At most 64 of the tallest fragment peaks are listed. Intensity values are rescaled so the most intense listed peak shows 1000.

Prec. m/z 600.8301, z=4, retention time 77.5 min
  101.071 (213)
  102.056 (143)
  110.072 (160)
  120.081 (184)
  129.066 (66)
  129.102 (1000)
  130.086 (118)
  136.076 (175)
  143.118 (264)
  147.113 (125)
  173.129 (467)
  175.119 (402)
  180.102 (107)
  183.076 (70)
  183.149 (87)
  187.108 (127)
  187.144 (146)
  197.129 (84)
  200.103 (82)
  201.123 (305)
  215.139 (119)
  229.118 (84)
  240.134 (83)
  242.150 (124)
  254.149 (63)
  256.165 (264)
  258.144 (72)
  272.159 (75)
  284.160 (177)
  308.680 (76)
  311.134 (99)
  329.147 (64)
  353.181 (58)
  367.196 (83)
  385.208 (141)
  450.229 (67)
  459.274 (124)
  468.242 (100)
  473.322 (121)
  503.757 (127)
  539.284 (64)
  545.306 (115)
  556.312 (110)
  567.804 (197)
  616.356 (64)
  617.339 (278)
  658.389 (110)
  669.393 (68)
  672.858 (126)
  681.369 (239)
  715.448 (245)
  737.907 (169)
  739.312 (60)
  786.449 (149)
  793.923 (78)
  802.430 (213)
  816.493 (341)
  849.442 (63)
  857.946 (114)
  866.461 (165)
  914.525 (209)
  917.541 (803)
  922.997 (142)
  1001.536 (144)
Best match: KVEAQLQELQVKFNEGERVR
Confidence: 0.98
Formula: C104H174N32O33; From protein: Myosin-9 (MYH9, P35579); Residues: 1249-1268; Organism: Homo sapiens; Order taken from the database: K1-Q5, F13-E15, G16-V19
What each peak is:
* 175.119 = y1
* 616.356 = y5
* 308.680 = y5^2+
* 503.757 = y8^2+
* 567.804 = y9^2+
* 617.339 = y10^2+
* 681.369 = y11^2+
* 737.907 = y12^2+
* 802.430 = y13^2+
* 866.461 = y14^2+
* 922.997 = y15^2+
* 556.312 = b5
* 669.393 = b6
* 672.858 = y11-17^2+
* 793.923 = y13-17^2+
* 857.946 = y14-17^2+
* 539.284 = b5-17
* 311.134 = int. EAQ-18
* 329.147 = int. EAQ
* 101.071 = immonium Q
* 102.056 = immonium E
* 120.081 = immonium F

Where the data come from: Sample: Homo sapiens. Recorded for this sample: material: primary fibroblasts; treatment: untreated control; extract: nuclear protein fraction; method: LC-MS/MS Q Exactive, data-dependent, label-free. Digest: trypsin. Fragmentation: HCD.